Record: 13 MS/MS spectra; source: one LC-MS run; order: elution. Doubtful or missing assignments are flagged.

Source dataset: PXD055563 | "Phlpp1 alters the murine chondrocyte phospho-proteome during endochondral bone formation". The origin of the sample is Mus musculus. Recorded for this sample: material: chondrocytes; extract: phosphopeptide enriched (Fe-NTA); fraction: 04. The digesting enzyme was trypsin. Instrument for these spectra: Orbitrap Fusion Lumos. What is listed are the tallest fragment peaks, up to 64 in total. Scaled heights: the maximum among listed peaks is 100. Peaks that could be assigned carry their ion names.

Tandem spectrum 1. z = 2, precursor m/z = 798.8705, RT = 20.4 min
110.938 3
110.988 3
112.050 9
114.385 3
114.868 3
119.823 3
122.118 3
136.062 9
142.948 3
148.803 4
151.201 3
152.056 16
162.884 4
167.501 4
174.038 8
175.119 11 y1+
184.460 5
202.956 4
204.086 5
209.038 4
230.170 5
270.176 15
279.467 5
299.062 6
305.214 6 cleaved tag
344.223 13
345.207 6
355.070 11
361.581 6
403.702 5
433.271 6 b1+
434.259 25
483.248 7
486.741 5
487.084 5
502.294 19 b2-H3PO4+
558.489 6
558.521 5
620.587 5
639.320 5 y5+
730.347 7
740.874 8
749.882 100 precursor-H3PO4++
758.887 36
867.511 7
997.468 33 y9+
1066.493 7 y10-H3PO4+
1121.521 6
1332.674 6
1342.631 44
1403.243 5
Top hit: [+304.2071]-QS[+79.9663]PSSSPTHER
Posterior probability: 90%
Close rivals: none found
PTMs: a TMTpro tag on the N-terminus and phosphorylation on S2 | Elemental formula: C56[13C]7H103N18[15N]2O26P | Precursor error: -0.1 ppm | Observed mass: 1595.726 Da

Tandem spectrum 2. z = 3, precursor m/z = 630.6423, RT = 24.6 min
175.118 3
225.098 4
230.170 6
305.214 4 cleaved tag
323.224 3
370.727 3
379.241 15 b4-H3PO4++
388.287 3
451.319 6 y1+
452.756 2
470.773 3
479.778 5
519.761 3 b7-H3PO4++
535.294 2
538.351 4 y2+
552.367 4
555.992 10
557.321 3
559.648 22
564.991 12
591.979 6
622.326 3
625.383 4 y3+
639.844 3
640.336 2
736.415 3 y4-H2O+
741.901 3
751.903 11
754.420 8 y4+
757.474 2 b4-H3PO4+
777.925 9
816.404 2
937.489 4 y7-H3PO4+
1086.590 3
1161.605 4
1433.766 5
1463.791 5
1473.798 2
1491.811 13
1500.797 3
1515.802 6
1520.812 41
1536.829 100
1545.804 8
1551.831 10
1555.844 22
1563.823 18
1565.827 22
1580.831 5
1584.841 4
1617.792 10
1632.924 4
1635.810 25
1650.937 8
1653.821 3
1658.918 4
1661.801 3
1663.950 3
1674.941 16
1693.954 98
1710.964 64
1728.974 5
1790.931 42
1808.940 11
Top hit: [+304.2071]-RRGT[+79.9663]GGS[+79.9663]ESSK[+304.2071]
Posterior probability: 90%
Close rivals: none found
PTMs: a TMTpro tag on the N-terminus, phosphorylation on T4, phosphorylation on S7 and a TMTpro tag on K11 | Elemental formula: C58[13C]14H128N20[15N]4O30P2 | Precursor error: -0.2 ppm | Observed mass: 1888.905 Da

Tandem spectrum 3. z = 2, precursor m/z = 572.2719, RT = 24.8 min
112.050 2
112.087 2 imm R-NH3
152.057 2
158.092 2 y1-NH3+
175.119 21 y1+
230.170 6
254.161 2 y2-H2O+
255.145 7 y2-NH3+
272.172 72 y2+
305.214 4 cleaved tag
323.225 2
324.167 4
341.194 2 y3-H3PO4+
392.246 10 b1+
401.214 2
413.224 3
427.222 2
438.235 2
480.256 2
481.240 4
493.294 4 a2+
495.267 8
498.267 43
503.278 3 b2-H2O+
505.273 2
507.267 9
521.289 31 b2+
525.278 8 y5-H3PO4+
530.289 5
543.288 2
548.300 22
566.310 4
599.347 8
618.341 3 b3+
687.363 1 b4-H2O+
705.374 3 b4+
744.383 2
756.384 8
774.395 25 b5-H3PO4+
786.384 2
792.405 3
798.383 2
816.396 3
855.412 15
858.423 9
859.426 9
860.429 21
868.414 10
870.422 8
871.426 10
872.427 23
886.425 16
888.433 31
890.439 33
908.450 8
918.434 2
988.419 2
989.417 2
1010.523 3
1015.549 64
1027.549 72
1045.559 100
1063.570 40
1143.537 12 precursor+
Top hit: [+304.2071]-SEPSS[+79.9663]PR
Posterior probability: 99%
Close rivals: none found
PTMs: a TMTpro tag on the N-terminus and phosphorylation on S5 | Elemental formula: C38[13C]7H76N11[15N]2O19P | Precursor error: -0.1 ppm | Observed mass: 1142.529 Da

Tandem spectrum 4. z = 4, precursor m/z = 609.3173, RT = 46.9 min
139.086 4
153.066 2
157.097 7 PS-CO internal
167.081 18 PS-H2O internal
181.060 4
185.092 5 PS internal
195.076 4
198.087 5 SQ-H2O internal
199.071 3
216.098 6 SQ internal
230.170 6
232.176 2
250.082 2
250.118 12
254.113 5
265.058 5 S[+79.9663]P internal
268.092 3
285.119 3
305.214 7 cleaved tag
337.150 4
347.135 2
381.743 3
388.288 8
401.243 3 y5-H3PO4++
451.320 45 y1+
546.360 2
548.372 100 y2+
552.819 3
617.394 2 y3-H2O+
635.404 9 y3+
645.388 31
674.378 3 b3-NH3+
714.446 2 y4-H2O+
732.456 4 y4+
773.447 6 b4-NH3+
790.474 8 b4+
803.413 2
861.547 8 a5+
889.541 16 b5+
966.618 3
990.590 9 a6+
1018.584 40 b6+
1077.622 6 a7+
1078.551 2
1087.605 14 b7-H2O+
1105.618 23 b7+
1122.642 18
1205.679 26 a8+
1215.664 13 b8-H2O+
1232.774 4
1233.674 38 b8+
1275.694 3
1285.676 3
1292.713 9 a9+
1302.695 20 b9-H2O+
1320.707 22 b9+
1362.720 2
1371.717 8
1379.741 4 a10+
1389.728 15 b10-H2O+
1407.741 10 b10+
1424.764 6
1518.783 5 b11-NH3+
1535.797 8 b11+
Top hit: [+304.2071]-RETVVESQSSQS[+79.9663]PSPK[+304.2071]
Posterior probability: 99%
Close rivals: none found
PTMs: a TMTpro tag on the N-terminus, phosphorylation on S12 and a TMTpro tag on K16 | Elemental formula: C87[13C]14H171N24[15N]4O38P | Precursor error: +0.1 ppm | Observed mass: 2433.240 Da

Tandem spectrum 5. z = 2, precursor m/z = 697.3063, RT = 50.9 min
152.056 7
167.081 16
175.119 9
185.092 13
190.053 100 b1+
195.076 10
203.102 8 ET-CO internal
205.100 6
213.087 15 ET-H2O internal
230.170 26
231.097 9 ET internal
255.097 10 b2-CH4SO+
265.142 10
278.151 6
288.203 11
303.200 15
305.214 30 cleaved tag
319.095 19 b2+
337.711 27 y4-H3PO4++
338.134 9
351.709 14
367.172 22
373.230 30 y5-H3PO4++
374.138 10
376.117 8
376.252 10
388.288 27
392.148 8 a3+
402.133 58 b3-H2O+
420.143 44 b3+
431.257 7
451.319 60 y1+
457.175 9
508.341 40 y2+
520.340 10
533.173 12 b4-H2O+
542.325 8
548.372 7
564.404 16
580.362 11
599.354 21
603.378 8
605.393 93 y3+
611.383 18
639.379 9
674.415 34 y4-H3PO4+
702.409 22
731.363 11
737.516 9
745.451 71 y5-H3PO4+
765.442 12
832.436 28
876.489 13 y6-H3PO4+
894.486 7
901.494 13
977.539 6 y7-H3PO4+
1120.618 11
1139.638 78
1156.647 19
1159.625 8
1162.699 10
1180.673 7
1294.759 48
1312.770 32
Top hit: [+42.0106]-M[+15.9949]ETMAS[+79.9663]PGK[+304.2071]
Posterior probability: 99%
Close rivals: none found
PTMs: acetylation on the N-terminus, oxidation on M1, phosphorylation on S6 and a TMTpro tag on K9 | Elemental formula: C48[13C]7H94N11[15N]2O22PS2 | Precursor error: -0.8 ppm | Observed mass: 1392.598 Da

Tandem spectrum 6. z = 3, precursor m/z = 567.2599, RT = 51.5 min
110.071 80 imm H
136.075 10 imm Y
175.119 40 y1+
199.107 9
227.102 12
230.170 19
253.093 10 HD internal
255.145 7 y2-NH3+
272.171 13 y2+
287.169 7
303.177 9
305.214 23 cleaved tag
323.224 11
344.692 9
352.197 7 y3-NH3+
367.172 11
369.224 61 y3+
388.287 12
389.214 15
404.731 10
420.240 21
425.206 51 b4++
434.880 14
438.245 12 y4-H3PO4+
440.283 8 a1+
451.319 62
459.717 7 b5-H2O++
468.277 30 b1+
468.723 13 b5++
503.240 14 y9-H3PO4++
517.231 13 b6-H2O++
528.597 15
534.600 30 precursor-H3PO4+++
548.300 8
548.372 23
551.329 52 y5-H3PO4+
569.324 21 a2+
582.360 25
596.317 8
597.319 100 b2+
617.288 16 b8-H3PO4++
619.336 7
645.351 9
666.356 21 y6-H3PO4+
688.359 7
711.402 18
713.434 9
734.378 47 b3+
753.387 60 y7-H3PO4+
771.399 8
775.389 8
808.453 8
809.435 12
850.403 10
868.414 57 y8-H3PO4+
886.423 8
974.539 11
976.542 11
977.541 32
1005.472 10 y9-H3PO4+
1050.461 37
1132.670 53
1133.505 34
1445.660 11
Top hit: [+304.2071]-YEHDSDLS[+79.9663]PPR
Posterior probability: 99%
Close rivals: none found
PTMs: a TMTpro tag on the N-terminus and phosphorylation on S8 | Elemental formula: C64[13C]7H108N17[15N]2O27P | Precursor error: +0.2 ppm | Observed mass: 1698.758 Da

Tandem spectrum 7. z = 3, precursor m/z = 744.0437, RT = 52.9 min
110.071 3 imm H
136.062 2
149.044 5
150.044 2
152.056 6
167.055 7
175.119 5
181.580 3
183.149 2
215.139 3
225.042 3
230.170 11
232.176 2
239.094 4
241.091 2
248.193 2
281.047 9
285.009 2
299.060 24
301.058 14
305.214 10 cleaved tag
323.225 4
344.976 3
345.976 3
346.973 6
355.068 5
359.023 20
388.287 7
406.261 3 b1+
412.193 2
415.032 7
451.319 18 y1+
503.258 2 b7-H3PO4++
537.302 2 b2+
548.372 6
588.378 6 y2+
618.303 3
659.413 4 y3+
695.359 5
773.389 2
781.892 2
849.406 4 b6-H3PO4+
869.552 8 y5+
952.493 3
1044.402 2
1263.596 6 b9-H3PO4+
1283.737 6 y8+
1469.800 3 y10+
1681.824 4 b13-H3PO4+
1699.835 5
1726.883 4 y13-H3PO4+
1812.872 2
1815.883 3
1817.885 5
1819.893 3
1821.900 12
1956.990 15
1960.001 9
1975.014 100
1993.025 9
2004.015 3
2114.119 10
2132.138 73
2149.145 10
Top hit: [+304.2071]-TMGS[+79.9663]ADREEPIAHK[+304.2071]
Posterior probability: 90%
Close rivals: none found
PTMs: a TMTpro tag on the N-terminus, phosphorylation on S4 and a TMTpro tag on K14 | Elemental formula: C79[13C]14H155N22[15N]4O32PS | Precursor error: -0.8 ppm | Observed mass: 2229.109 Da

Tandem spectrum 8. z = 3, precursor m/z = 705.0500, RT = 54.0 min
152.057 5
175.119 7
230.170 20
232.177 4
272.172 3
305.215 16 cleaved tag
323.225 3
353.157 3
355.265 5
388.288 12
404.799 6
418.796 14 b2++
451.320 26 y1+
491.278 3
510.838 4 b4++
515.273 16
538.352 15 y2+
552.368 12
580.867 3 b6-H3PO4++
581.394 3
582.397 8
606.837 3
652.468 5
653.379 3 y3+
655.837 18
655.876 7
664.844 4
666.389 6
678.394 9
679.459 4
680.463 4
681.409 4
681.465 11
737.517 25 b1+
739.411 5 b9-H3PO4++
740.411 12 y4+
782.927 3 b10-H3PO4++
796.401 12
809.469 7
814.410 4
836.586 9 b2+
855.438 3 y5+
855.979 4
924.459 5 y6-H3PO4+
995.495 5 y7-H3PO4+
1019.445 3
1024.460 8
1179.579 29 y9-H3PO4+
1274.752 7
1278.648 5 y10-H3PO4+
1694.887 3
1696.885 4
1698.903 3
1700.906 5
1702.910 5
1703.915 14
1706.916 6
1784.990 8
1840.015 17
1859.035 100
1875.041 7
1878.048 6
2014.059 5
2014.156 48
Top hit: [+304.2071]-K[+304.2071]VPSAS[+79.9663]DSDSK[+304.2071]
Posterior probability: 99%
Close rivals: none found
PTMs: a TMTpro tag on the N-terminus, a TMTpro tag on K1, phosphorylation on S6 and a TMTpro tag on K11 | Elemental formula: C69[13C]21H153N16[15N]6O32P | Precursor error: -0.2 ppm | Observed mass: 2112.128 Da

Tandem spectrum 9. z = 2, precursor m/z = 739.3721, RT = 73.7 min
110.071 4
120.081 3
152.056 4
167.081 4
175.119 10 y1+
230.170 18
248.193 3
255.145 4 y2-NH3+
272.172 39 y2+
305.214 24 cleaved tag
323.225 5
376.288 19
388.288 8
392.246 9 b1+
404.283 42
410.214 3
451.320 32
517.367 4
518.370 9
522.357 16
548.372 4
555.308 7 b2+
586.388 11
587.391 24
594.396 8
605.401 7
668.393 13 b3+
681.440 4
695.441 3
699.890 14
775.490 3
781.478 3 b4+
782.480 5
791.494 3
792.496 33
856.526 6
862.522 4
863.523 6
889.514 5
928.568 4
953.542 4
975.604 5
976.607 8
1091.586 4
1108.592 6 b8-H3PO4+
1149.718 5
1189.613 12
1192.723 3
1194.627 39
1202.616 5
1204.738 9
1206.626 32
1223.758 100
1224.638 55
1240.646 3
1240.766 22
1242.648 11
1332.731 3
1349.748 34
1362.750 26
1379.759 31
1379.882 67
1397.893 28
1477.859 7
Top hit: [+304.2071]-SYLLGNSS[+79.9663]PR
Posterior probability: 80%
Close rivals: [+304.2071]-SYLLGNS[+79.9663]SPR 5%
Too few site-determining ions to place the modification firmly.
Observed mass: 1476.730 Da

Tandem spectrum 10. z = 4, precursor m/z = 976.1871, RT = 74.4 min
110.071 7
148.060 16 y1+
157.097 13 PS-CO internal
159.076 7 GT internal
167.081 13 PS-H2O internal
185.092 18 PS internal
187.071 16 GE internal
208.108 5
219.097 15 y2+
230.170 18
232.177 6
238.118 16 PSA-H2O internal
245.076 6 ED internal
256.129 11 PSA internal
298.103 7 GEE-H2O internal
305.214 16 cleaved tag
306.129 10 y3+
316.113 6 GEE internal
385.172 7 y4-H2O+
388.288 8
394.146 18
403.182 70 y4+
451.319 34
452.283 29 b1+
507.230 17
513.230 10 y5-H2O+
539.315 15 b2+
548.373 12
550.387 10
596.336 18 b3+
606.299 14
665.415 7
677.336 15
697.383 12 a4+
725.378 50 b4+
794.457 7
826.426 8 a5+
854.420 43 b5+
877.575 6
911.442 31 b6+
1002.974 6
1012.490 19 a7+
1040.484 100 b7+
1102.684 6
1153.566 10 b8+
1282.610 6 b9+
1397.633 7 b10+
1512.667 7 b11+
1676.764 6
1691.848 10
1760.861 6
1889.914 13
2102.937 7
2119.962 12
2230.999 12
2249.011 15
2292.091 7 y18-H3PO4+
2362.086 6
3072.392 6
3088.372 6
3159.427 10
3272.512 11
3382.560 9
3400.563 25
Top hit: [+304.2071]-FSGEEGEIEDDES[+79.9663]GTENREEK[+304.2071]DSLQPSAE
Posterior probability: 40%
Close rivals: [+304.2071]-FSGEEGEIEDDESGTENREEK[+304.2071]DS[+79.9663]LQPSAE 35%; [+304.2071]-FSGEEGEIEDDESGT[+79.9663]ENREEK[+304.2071]DSLQPSAE 20%
Too few site-determining ions to place the modification firmly.
Observed mass: 3900.719 Da

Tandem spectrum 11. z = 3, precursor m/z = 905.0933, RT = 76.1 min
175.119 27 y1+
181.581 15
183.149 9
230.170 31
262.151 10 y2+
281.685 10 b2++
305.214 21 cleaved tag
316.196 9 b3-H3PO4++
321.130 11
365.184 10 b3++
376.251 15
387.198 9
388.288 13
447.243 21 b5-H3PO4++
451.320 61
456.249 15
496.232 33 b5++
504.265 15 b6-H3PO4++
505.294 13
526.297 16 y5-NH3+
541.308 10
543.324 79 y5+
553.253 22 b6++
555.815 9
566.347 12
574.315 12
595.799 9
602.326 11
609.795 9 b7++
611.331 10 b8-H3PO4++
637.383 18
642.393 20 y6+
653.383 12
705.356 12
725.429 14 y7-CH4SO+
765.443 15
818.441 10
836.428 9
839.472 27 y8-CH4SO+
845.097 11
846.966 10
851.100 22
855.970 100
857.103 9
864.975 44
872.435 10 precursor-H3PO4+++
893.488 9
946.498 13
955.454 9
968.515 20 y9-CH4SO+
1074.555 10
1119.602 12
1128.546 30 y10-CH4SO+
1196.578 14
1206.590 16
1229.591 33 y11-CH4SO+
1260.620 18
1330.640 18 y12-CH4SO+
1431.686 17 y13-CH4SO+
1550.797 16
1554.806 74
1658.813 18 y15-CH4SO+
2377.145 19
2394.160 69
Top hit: [+304.2071]-TRS[+79.9663]FDNLTTTC[+57.0215]ENM[+15.9949]VPLASR
Posterior probability: 95%
Close rivals: [+304.2071]-T[+79.9663]RSFDNLTTTC[+57.0215]ENM[+15.9949]VPLASR 5%
Too few site-determining ions to place the modification firmly.
PTMs: a TMTpro tag on the N-terminus, phosphorylation on S3, carbamidomethylation on C11 and oxidation on M14 | Elemental formula: C103[13C]7H183N30[15N]2O41PS2 | Precursor error: +0.3 ppm | Observed mass: 2712.258 Da

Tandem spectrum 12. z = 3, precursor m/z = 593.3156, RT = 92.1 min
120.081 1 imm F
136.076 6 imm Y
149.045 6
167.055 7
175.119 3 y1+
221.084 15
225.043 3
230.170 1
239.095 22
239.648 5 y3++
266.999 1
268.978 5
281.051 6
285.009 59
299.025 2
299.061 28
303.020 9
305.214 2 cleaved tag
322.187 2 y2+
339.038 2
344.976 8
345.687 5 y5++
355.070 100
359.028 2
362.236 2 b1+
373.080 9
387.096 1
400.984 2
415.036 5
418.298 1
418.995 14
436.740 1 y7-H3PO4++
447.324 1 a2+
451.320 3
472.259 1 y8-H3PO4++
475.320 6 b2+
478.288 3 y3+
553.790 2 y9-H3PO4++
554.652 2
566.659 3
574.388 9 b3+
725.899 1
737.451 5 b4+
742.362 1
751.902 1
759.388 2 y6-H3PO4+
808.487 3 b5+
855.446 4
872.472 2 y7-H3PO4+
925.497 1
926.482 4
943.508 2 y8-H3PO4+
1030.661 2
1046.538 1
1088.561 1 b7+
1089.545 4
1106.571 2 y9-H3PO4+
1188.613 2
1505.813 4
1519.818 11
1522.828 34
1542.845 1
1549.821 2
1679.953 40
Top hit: [+304.2071]-GIVYAIS[+79.9663]PDRFR
Posterior probability: 90%
Close rivals: none found
PTMs: a TMTpro tag on the N-terminus and phosphorylation on S7 | Elemental formula: C72[13C]7H126N19[15N]2O23P | Precursor error: +0.1 ppm | Observed mass: 1776.925 Da

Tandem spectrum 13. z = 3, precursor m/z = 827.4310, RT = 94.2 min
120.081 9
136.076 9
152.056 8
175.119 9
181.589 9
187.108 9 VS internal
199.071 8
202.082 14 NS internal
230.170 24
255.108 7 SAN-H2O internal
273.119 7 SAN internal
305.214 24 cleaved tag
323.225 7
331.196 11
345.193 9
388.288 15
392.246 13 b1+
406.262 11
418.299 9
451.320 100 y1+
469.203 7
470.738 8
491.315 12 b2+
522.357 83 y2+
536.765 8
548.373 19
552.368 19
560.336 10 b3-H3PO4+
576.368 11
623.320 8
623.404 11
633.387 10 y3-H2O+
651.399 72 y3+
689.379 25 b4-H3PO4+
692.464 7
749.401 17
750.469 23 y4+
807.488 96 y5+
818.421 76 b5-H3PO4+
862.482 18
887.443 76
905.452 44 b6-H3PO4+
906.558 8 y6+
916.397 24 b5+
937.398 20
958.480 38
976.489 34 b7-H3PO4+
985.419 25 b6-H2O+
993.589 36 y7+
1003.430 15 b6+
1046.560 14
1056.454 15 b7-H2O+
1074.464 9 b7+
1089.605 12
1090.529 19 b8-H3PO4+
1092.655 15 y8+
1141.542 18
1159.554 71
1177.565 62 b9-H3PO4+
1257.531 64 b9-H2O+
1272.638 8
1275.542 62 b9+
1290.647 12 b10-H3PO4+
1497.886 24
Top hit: [+304.2071]-SVS[+79.9663]EESANSLVSVGVEAK[+304.2071]
Posterior probability: 99%
Close rivals: none found
PTMs: a TMTpro tag on the N-terminus, phosphorylation on S3 and a TMTpro tag on K18 | Elemental formula: C90[13C]14H177N22[15N]4O40P | Precursor error: +0.3 ppm | Observed mass: 2479.271 Da